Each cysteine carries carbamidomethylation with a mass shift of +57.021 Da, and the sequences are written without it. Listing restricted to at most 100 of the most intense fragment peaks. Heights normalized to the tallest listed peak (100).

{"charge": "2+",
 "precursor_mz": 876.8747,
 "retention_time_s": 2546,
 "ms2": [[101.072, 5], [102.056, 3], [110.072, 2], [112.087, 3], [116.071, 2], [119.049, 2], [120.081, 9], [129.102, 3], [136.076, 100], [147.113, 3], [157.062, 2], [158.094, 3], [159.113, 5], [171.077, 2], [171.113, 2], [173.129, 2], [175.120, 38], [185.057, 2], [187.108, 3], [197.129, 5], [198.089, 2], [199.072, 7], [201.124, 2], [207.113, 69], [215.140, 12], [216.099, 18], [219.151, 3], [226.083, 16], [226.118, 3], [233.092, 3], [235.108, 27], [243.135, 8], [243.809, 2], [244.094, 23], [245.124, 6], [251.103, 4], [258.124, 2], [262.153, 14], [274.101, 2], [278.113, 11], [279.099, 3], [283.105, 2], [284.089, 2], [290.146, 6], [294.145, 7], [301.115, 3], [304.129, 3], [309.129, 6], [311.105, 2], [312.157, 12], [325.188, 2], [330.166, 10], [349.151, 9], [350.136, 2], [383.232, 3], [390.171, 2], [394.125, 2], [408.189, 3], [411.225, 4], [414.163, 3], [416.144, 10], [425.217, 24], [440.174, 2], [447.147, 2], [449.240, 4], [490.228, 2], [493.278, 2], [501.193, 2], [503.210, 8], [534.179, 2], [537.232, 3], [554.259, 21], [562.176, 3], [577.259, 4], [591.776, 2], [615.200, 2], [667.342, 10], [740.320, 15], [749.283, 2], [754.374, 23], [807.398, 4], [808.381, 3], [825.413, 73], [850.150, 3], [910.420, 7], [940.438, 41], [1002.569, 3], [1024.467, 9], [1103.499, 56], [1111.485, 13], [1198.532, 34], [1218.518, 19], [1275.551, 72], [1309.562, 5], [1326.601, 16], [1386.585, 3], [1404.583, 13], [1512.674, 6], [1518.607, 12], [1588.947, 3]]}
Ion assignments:
175.120 y1
262.153 y2
425.217 y3
554.259 y4
667.342 y5
754.374 y6
825.413 y7
940.438 y8
1103.499 y9
1218.518 y10
1275.551 y11
1404.583 y12
235.108 b2
349.151 b3
158.094 y1-NH3
245.124 y2-NH3
408.189 y3-NH3
537.232 y4-NH3
807.398 y7-H2O
808.381 y7-NH3
1386.585 y12-H2O
207.113 a2
173.129 internal-SI-CO
201.124 internal-SI
215.140 internal-IE-CO
216.099 internal-NE-CO
226.083 internal-NE-H2O
233.092 internal-YS-H2O
243.135 internal-IE
244.094 internal-NE
251.103 internal-YS
278.113 internal-YN
279.099 internal-DY
283.105 internal-NEG-H2O
301.115 internal-NEG
312.157 internal-SIE-H2O
330.166 internal-SIE
350.136 internal-YDA
394.125 internal-DYD
416.144 internal-NEGD
102.056 imm(E)
112.087 imm(R-NH3)
136.076 imm(Y)
Interpretation: AYNEGDYDASIEYSR [near certain]
PTMs: none | Error: +4.2 ppm | Bond coverage: 13 of 14 | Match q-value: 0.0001 | Order taken from the database: A1-Y2

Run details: Conditions of this sample: organism: Treponema sp. T19; material: cell pellet. Enzyme: trypsin. Instrument used: Q Exactive.